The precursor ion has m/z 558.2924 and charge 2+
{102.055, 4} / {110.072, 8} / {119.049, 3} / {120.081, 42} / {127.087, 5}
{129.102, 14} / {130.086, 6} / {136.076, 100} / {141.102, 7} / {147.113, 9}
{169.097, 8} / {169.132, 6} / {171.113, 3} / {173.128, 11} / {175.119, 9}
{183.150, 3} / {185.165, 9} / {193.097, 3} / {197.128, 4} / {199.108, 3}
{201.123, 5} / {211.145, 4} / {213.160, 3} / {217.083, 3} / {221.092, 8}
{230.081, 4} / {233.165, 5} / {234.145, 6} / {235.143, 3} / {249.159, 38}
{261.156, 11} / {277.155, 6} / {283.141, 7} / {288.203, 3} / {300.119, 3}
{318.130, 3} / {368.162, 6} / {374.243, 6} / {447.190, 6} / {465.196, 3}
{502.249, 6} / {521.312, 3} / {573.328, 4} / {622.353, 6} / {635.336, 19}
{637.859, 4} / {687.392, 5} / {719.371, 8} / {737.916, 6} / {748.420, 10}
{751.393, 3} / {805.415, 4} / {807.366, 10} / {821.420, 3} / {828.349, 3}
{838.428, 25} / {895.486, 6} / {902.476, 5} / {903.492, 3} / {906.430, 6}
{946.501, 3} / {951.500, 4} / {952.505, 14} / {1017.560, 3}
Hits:
  YGFLSNSISK - 99%
Chemical formula: C51H78N12O16 | Calculated mass: 1114.5659 Da | Error: +3.9 ppm | Precursor neutral mass: 1114.570 Da
Labelled peaks:
- Imm-F, 120.081
- y1-H2O+, 129.102
- y1-NH3+, 130.086
- Imm-Y, 136.076
- y1+, 147.113
- internal LS-CO, 173.128
- a2+, 193.097
- internal LS, 201.123
- b2+, 221.092
- y2+, 234.145
- b3+, 368.162
- y6+, 635.336
- y7+, 748.420
- y8+, 895.486
- y9+, 952.505

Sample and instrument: The digestion used trypsin. The technique used to fragment the peptides was HCD.